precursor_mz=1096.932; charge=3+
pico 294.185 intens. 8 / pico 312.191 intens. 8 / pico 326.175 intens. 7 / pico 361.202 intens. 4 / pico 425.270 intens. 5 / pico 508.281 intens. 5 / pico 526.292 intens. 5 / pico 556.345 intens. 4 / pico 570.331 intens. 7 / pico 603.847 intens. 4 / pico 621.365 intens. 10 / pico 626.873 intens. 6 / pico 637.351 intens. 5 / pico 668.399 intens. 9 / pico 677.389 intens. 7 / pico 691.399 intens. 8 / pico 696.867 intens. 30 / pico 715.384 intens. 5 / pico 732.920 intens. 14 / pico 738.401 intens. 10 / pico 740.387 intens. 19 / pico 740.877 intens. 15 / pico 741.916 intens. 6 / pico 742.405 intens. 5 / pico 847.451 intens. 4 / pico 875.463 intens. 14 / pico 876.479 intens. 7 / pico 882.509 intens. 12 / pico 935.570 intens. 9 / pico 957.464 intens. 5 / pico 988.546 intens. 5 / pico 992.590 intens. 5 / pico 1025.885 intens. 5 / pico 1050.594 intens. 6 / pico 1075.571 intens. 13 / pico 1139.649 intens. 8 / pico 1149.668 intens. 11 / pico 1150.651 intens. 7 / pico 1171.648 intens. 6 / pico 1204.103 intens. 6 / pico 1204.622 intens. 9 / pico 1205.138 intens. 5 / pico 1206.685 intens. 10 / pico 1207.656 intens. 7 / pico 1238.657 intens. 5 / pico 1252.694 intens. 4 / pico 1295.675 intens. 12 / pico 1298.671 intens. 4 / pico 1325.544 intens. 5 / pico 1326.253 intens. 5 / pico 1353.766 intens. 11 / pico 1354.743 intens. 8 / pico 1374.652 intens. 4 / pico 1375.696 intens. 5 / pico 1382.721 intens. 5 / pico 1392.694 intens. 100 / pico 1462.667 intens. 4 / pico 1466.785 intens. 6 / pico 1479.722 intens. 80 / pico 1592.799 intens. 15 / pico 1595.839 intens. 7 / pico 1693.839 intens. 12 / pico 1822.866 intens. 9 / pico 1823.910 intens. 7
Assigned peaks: {"361.202": "y_2", "508.281": "b_5-H2O", "526.292": "b_5", "603.847": "b_12^2", "621.365": "b_6-H2O", "637.351": "y_4", "677.389": "b_13^2", "696.867": "y_11^2", "738.401": "y_5", "740.387": "y_12^2", "847.451": "y_14^2", "875.463": "y_6", "882.509": "b_8", "988.546": "y_7", "1050.594": "b_10", "1075.571": "y_8", "1149.668": "b_11", "1204.103": "y_21^2", "1206.685": "b_12", "1207.656": "b_23^2", "1238.657": "y_9", "1295.675": "y_10", "1353.766": "b_13", "1375.696": "y_11-NH3", "1392.694": "y_11", "1479.722": "y_12", "1592.799": "y_13", "1595.839": "b_15", "1693.839": "y_14"}
Best hit: DVPLTIKDPAVGFLETISPGYSIHTYLWR (secure, 99%)
PTMs: none
Calculated mass: 3287.7231 Da
Explained intensity: 65%
Bond coverage: 18 of 28
Protein: Lysosomal acid glucosylceramidase (GBA1, P04062)
Residues: 506-534
Protein's organism: Homo sapiens
Precursor neutral mass: 3287.774 Da

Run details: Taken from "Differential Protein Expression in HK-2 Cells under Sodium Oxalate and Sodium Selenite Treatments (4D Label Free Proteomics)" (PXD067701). The sample derives from Homo sapiens. Conditions of this sample: strain: HK-2; material: cells. Proteolysis was carried out with trypsin. MS instrument: Q Exactive | fragmentation: HCD.